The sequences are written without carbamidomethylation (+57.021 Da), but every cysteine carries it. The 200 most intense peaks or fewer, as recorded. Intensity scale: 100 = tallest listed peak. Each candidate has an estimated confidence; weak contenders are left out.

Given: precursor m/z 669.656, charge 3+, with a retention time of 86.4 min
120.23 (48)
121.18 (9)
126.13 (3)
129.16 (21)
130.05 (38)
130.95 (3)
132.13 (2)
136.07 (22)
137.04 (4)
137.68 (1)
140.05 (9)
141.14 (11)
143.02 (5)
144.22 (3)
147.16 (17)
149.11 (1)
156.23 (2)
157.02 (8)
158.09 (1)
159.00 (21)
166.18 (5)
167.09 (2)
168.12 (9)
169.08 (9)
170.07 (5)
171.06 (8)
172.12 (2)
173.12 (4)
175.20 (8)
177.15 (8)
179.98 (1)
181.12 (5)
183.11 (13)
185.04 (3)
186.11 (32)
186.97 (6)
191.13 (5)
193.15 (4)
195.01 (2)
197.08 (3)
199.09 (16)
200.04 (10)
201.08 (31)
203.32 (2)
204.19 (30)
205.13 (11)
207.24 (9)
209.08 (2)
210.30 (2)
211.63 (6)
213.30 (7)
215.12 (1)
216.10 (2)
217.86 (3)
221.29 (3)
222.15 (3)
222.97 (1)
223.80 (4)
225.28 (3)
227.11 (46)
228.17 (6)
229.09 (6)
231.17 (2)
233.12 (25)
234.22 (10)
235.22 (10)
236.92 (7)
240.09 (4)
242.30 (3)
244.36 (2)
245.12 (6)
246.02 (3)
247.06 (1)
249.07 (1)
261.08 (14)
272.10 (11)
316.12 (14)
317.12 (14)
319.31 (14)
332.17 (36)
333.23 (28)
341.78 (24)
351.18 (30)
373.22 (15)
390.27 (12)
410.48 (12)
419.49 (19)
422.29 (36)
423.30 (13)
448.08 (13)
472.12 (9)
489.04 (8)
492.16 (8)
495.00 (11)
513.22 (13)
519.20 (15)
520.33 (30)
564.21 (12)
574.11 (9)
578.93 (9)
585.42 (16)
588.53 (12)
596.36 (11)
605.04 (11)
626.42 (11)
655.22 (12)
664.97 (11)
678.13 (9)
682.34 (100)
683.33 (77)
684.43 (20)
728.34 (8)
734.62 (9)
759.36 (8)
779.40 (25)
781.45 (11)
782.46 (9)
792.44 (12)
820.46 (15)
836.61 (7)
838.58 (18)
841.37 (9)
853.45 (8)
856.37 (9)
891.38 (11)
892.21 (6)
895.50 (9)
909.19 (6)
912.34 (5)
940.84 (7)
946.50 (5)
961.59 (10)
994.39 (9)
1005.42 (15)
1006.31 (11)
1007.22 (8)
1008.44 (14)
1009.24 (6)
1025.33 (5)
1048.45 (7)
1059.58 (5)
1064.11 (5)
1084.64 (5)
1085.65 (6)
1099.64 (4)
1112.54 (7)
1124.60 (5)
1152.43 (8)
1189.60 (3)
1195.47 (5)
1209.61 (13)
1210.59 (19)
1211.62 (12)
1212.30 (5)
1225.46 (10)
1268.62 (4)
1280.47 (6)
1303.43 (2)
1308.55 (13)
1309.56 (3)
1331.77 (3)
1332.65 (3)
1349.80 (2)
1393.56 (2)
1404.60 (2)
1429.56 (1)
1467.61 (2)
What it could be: {"QGFGFYHANFGVPYAFGK": 0.99}
Calculated monoisotopic mass: 2005.9475 Da
Intensity explained: 25%
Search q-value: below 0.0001
Source protein: Aminopeptidase N (MSMEI_4573, I7FI17)
Location: 240-257
Protein's organism: Mycolicibacterium smegmatis
Precursor neutral mass: 2005.946 Da
Identified fragments: 682.34 y6, 120.23 immonium F, 422.29 y4, 186.11 b2, 204.19 y2, 351.18 y3, 136.07 immonium Y, 129.16 y1-H2O, 838.58 y8, 147.16 y1, 585.42 y5 or b10++, 373.22 b4-NH3, 423.30 y4 isotope, 390.27 b4, 891.38 b8-NH3, 781.45 y7, 168.12 b2-H2O, 211.63 y4++, 892.21 b8-NH3 isotope, 1099.64 y10

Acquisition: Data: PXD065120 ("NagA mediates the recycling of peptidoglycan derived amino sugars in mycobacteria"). The sample analysed here came from Mycolicibacterium smegmatis. Experimental condition: material: whole cells; medium: Middlebrook 7H9; time: mid-exponential phase (OD600 0.8); genotype: wild type. The protein sample was treated with trypsin for digestion. MS instrument: Orbitrap Fusion. Fragment m/z values are accurate only to about 0.5.